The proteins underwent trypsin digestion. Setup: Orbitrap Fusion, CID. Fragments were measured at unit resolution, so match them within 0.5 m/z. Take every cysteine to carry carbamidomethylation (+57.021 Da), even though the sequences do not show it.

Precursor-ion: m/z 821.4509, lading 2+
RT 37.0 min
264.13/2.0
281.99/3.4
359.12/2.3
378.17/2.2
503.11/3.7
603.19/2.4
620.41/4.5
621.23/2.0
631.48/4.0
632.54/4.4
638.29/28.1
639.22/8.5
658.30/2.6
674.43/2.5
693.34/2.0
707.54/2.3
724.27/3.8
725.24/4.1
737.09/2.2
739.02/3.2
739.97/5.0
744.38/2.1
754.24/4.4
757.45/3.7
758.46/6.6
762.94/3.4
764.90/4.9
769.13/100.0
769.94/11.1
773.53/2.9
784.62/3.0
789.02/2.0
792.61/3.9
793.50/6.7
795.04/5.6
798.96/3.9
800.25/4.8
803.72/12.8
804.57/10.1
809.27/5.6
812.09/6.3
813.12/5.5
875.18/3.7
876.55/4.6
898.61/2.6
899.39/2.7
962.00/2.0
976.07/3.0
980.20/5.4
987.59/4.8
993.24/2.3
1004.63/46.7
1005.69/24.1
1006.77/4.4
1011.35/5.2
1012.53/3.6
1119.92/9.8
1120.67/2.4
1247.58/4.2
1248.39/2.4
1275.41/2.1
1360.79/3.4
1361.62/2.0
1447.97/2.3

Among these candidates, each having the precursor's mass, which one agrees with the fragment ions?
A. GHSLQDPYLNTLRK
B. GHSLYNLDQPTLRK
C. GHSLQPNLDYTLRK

Candidate A: GHSLQDPYLNTLRK. The b and y ions that match come to 14 for A, 6 for B and 10 for C.

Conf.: very high
Ion assignments:
  264.13 b3-H2O
  281.99 b3
  620.41 b6-H2O
  631.48 y5
  638.29 b6
  639.22 b6 isotope
  744.38 y6
  898.61 b8
  987.59 y8-NH3
  1004.63 y8
  1005.69 y8 isotope
  1011.35 b9
  1012.53 b9 isotope
  1119.92 y9
  1247.58 y10
  1248.39 y10 isotope
  1360.79 y11
  1361.62 y11 isotope
  1447.97 y12